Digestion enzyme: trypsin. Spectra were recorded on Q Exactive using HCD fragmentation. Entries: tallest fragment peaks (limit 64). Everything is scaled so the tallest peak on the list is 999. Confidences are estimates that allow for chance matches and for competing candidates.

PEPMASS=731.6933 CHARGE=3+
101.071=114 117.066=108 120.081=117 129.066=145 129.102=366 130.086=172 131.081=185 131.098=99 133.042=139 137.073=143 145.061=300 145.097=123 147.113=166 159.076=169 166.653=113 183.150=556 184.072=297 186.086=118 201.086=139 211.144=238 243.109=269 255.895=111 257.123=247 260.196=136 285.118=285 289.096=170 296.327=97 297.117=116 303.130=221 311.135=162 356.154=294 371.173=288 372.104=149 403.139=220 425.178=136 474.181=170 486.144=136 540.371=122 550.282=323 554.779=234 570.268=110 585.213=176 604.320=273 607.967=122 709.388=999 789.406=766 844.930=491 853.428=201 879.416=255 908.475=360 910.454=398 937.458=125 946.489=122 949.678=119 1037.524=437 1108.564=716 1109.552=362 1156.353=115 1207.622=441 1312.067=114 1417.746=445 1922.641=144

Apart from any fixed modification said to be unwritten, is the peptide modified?
Yes. Reportable: carbamidomethylation on C8.

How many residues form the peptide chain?
Peptide length = 21 residues.

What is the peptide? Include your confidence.
GSGTANQC[Carbamidomethyl]PIVAEGSDKFNLK, confident, 99%

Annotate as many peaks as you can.
imm(Q)	101.07
a2	117.07
imm(F)	120.08
y1-18	129.10
y1-17	130.09
int GT-28	131.08
imm(C(cam))	133.04
b2	145.06
y1	147.11
int GT	159.08
int PI-28	183.15
b3-18	184.07
int AN	186.09
int AE	201.09
int PI	211.14
int NQ	243.11
y2	260.20
b4-18	285.12
int QC[Carbamidomethyl]	289.10
b4	303.13
b5-18	356.15
int C[Carbamidomethyl]PI	371.17
int NQC[Carbamidomethyl]	403.14
y10^2+	554.78
y11^2+	604.32
y13^2+	709.39
y14^2+	789.41
y15^2+	853.43
y8	908.48
y16^2+	910.45
y17-17^2+	937.46
y9	1037.52
y10	1108.56
y11	1207.62